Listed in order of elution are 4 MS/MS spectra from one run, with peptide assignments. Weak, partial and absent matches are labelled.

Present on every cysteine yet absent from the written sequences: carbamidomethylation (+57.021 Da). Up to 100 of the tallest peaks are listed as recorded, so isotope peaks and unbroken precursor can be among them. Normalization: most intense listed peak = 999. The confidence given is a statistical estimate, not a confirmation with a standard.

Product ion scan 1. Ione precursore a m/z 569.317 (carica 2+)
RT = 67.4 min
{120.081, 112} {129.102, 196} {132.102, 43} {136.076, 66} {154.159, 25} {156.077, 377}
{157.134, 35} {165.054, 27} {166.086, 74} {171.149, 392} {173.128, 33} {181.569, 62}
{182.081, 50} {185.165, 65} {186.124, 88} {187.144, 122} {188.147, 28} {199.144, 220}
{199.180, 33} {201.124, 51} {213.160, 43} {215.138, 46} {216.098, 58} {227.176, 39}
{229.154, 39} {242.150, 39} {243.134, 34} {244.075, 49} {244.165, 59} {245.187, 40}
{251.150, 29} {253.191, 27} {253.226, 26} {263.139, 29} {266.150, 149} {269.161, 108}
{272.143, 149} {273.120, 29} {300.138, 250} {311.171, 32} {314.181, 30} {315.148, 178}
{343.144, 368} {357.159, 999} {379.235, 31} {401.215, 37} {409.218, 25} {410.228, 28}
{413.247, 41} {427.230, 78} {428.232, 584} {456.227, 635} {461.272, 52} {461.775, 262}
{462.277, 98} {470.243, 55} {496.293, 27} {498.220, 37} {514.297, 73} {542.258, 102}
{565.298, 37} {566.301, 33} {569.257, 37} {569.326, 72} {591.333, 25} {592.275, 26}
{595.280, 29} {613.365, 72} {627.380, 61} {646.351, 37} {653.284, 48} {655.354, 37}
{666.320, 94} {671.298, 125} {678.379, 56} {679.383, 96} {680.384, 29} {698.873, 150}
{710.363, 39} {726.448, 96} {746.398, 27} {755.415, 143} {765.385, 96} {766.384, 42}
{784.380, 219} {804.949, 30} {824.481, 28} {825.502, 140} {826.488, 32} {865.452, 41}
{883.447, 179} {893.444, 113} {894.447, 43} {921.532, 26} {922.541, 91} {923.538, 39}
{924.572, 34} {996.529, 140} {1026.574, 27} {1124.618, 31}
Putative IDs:
- GLTHGEAVQLL (prob. 60%)
- anything else (prob. 40%)
Annotated peaks: 132.10 [y1]; 245.19 [y2]; 409.22 [b4]; 595.28 [b6]; 666.32 [b7]; 765.39 [b8]; 893.44 [b9]; 227.18 [y2-H2O]; 655.35 [y6-NH3]; 244.17 [a3]; 865.45 [a9]; 766.38 [b8 M+1]; 894.45 [b9 M+1]

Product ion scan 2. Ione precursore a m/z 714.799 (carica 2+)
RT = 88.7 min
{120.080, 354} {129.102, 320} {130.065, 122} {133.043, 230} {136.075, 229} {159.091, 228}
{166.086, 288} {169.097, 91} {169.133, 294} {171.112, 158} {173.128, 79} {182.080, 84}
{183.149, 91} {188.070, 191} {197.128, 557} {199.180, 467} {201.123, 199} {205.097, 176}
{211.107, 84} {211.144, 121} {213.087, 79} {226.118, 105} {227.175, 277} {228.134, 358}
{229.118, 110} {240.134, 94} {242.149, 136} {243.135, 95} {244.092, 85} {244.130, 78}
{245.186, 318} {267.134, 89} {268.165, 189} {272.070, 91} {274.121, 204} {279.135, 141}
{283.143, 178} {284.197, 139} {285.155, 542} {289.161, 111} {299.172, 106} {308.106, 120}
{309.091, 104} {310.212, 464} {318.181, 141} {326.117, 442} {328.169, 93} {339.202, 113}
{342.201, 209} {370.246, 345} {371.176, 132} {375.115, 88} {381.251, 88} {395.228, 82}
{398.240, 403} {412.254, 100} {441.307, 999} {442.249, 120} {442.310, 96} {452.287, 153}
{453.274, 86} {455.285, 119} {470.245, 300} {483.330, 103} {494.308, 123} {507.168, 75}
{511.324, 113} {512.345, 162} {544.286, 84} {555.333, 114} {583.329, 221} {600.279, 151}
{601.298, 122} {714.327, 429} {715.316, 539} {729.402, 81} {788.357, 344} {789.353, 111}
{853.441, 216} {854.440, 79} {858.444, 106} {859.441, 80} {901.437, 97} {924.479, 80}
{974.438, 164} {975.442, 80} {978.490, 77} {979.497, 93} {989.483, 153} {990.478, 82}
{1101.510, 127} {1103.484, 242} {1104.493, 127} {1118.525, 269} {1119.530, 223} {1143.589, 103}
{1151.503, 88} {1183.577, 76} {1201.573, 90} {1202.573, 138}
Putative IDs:
- KNGMIEDWECF (prob. 90%)
Annotated peaks: 166.09 [y1]; 326.12 [y2]; 544.29 [b5]; 788.36 [b7]; 974.44 [b8]; 1103.48 [b9]; 308.11 [y2-H2O]; 226.12 [b2-NH3]; 283.14 [b3-NH3]; 328.17 [b6-H2O 2+]; 120.08 [imm F]; 133.04 [imm C(cam)]; 159.09 [imm W]; 975.44 [b8 M+1]; 1104.49 [b9 M+1]

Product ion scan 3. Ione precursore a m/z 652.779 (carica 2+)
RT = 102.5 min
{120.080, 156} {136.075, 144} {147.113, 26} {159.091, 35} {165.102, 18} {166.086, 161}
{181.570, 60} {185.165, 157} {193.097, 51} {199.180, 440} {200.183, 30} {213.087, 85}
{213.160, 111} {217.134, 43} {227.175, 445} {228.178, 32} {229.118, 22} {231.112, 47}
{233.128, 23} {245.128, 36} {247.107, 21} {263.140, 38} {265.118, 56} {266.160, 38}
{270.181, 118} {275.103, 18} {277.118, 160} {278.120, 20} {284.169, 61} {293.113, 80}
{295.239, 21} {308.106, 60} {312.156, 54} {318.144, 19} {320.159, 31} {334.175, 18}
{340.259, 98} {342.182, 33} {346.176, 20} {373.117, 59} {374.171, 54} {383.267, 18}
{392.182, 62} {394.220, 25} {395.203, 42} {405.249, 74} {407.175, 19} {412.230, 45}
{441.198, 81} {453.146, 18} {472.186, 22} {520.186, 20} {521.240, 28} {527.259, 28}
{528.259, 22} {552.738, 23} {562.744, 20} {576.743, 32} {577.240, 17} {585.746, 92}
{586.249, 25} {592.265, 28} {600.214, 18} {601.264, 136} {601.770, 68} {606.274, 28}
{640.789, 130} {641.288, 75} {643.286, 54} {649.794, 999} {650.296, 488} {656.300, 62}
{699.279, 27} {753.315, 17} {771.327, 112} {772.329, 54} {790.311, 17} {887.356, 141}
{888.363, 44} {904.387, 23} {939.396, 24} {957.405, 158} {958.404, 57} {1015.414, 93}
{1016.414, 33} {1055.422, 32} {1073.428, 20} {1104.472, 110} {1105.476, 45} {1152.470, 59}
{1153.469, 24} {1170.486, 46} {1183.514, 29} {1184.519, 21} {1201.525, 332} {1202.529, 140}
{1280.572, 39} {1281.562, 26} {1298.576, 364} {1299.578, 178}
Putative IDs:
- EYVFCPDVEF (prob. 90%)
Annotated peaks: 166.09 [y1]; 606.27 [y5]; 293.11 [b2]; 392.18 [b3]; 699.28 [b5]; 277.12 [y2-H2O]; 275.10 [b2-H2O]; 374.17 [b3-H2O]; 521.24 [b4-H2O]; 265.12 [a2]; 120.08 [imm F]; 136.08 [imm Y]; 278.12 [y2-H2O M+1]

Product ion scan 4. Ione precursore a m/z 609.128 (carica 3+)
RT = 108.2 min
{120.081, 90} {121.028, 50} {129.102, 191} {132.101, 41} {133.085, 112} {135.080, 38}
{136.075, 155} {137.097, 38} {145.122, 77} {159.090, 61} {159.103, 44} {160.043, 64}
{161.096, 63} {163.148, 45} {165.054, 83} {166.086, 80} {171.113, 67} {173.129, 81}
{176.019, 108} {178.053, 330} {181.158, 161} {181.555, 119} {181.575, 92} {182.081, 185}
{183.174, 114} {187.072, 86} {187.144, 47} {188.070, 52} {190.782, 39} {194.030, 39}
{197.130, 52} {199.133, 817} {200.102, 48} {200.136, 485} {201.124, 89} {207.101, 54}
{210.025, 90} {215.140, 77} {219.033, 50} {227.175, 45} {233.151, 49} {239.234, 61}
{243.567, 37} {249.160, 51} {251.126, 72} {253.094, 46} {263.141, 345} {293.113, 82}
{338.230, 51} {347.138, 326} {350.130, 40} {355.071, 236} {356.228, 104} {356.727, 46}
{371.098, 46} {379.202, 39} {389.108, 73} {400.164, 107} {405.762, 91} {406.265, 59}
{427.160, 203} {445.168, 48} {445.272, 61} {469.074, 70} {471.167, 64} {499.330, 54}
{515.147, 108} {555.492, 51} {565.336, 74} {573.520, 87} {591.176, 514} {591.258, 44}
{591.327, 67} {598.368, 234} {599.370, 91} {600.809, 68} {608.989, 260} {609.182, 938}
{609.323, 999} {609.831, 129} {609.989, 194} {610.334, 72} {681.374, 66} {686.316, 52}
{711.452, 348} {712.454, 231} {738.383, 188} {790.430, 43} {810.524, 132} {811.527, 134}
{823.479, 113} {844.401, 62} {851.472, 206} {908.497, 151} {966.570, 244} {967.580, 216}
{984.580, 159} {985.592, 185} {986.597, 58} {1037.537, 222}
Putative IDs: no reliable match

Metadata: The sample under study is from Homo sapiens. Peptides were produced with chymotrypsin as the protease. Fragmentation by HCD; spectra measured on Orbitrap Eclipse.